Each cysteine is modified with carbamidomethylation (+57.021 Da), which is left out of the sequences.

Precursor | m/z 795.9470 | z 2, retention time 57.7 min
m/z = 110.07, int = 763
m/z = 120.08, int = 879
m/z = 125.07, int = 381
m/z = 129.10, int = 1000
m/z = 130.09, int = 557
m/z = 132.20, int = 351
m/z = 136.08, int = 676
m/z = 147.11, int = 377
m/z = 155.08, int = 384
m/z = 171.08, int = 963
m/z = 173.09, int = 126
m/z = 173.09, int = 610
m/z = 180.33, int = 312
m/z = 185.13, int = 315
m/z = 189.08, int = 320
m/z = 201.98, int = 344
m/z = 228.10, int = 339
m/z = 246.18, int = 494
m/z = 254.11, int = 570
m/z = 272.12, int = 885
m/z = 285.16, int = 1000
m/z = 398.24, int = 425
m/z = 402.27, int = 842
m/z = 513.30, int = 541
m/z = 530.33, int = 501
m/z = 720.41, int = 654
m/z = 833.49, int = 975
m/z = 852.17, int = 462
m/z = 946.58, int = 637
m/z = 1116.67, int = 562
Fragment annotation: 147.11 [y1 +K], 246.18 [y2 +V], 402.27 [y4 +GV], 530.33 [y5 +Q], 720.41 [y6 +W[+3.9949]], 833.49 [y7 +L], 946.58 [y8 +L], 1116.67 [y10 +GL], 189.08 [b2 +TS], 129.10 [y1-H2O], 130.09 [y1-NH3], 513.30 [y5-NH3], 171.08 [b2-H2O], 272.12 [b3-H2O], 155.08 [internal TA-H2O], 173.09 [internal TA], 285.16 [internal NGL], 398.24 [internal NGLL]
Top candidate: TSTANGLLLW[+3.9949]QGVVK (highly likely, 90%)
Mods: oxidation to kynurenine on W10
Theoretical neutral mass: 1589.8777 Da
Error: +1.1 ppm
Backbone bonds with an ion: 9 of 14
Measured neutral mass: 1589.879 Da

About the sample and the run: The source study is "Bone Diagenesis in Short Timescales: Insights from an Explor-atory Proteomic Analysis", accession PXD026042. Derived from Rattus rattus. Sample conditions: material: limb bone; extract: acid-insoluble guanidine hydrochloride extract. Proteins were proteolysed with trypsin. MS instrument: Q Exactive HF.